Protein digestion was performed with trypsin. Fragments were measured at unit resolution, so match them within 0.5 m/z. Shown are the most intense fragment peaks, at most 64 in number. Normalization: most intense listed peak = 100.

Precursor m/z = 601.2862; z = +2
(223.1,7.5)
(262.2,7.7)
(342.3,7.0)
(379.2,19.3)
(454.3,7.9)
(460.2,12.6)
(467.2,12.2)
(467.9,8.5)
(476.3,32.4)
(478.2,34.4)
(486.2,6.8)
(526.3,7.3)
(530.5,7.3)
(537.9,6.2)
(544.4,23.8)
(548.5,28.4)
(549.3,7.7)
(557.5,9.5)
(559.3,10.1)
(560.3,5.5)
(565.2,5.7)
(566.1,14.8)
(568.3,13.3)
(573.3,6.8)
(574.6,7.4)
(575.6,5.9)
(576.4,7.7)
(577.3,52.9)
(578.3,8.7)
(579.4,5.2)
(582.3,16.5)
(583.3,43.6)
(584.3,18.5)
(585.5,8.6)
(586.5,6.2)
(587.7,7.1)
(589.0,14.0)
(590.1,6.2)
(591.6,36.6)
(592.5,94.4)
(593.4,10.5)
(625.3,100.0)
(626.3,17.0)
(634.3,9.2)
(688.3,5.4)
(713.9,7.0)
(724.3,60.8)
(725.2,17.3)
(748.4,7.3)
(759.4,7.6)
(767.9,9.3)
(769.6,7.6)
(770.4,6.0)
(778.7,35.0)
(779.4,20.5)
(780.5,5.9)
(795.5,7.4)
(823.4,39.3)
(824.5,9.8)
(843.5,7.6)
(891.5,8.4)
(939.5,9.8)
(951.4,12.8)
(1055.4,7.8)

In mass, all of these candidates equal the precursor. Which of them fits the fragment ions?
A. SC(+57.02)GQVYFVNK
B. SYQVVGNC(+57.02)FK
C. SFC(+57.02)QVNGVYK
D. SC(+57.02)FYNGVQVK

B fits best.

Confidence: almost certain
Fragment matches:
223.1	a2
379.2	b3
454.3	y3
460.2	b4-H2O
476.3	y8²⁺
478.2	b4
559.3	b5-H2O
568.3	y4
577.3	b5
578.3	b5 iso1
592.5	parent-H2O²⁺
625.3	y5
626.3	y5 iso1
634.3	b6
724.3	y6
725.2	y6 iso1
748.4	b7
823.4	y7
824.5	y7 iso1
951.4	y8
1055.4	b9